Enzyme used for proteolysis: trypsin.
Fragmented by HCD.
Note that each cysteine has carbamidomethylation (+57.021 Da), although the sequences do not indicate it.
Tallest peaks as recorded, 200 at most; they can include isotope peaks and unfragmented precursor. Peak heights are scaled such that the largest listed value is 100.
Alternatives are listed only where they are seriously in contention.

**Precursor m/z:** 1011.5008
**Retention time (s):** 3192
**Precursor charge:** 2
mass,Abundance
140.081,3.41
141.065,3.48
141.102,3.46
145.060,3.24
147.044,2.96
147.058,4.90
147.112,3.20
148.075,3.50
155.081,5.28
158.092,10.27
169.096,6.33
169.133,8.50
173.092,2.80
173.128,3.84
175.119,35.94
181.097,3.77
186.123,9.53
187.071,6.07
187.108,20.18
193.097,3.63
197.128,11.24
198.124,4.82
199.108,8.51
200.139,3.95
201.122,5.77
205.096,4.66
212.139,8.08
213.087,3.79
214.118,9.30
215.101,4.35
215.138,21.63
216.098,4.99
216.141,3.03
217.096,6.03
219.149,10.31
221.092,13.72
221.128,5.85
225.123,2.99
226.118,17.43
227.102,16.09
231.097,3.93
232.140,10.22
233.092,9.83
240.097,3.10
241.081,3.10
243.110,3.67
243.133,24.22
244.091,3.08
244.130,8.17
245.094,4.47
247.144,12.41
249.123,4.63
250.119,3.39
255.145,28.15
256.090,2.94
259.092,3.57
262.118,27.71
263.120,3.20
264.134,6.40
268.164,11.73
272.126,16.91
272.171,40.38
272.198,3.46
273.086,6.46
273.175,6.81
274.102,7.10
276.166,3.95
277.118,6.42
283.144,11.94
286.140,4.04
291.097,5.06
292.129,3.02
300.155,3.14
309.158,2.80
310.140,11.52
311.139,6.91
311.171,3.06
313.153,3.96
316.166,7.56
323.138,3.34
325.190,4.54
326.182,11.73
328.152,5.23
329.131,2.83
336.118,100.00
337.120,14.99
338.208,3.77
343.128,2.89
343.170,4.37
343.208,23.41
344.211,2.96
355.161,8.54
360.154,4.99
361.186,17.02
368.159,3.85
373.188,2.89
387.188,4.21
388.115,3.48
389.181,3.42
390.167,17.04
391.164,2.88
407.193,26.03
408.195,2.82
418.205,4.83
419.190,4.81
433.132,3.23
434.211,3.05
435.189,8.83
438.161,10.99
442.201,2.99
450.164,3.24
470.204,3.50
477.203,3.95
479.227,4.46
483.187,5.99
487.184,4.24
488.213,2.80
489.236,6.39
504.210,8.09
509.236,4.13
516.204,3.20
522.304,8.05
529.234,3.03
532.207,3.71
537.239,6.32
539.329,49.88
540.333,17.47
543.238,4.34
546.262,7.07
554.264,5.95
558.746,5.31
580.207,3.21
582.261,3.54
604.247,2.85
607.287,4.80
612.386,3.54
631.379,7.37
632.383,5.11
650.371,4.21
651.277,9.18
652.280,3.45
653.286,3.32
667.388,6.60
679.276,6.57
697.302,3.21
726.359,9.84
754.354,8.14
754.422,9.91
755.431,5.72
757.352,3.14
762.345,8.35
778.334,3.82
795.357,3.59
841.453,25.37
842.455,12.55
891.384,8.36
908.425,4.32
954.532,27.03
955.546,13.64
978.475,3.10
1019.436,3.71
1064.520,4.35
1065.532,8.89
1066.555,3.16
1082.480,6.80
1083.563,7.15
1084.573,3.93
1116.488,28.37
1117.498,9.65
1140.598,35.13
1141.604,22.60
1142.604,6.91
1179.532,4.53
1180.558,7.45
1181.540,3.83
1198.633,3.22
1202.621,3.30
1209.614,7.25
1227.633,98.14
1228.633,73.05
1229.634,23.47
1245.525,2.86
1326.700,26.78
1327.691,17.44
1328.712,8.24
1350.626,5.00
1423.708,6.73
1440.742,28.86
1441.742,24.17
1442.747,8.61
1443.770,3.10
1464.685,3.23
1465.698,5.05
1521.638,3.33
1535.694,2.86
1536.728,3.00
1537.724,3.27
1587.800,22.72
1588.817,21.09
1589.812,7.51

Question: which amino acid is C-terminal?
Arginine, symbol R.

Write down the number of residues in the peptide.
19 residues long.

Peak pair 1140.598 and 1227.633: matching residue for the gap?
Taking the difference yields 87.035, in agreement with serine (S), residue mass 87.032.

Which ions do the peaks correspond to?
141.102 internal AP-CO, 145.060 internal SG, 158.092 y1-NH3, 169.096 internal AP, 169.133 internal PV-CO, 173.128 internal LS-CO, 175.119 y1, 186.123 internal NV-CO, 187.071 internal GE, 187.108 internal VS, 193.097 a2, 197.128 internal PV, 198.124 internal QP-CO, 201.122 internal LS, 214.118 internal NV, 215.101 internal DV, 215.138 internal EL-CO, 216.098 internal SQ, 216.141 internal EL-CO iso1, 219.149 internal VF-CO, 221.092 b2, 225.123 internal EL-H2O, 226.118 internal QP, 243.133 internal EL, 244.130 internal VSG, 247.144 internal VF, 255.145 y2-NH3, 256.090 internal SGE-H2O, 262.118 internal FN, 263.120 internal FN iso1, 268.164 internal PVA, 272.126 internal GDV, 272.171 y2, 273.175 y2 iso1, 274.102 internal SGE, 300.155 internal GEL, 313.153 internal SQP, 326.182 y3-NH3, 336.118 b3, 337.120 b3 iso1, 343.208 y3, 344.211 y3 iso1, 361.186 internal VFN, 387.188 internal SGEL, 407.193 a4, 408.195 a4 iso1, 419.190 internal GDVF, 435.189 b4, 522.304 y5-NH3, 539.329 y5, 540.333 y5 iso1, 554.264 a5, 582.261 b5, 667.388 y6, 679.276 b6-NH3, 754.422 y7, 755.431 y7 iso1, 778.334 b7-NH3, 841.453 y8, 842.455 y8 iso1, 954.532 y9, 1066.555 y10-NH3, 1140.598 y11, 1141.604 y11 iso1, 1142.604 y11 iso2, 1181.540 b11, 1209.614 y12-H2O, 1227.633 y12, 1228.633 y12 iso1, 1229.634 y12 iso2, 1326.700 y13, 1423.708 y14-NH3, 1440.742 y14, 1441.742 y14 iso1, 1442.747 y14 iso2, 1587.800 y15

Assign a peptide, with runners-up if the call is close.
1) YGDVFNVSGELSSQPVAPR [confident, 99%]

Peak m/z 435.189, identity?
The ion at m/z 435.189 is b4, corresponding to the first 4 residues (YGDV), charge 1+.

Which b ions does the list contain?
b2, b3, b4, b5 and b11.

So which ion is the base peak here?
The peak at m/z 336.118 belongs to b3, i.e. the first 3 residues (YGD), charge 1+.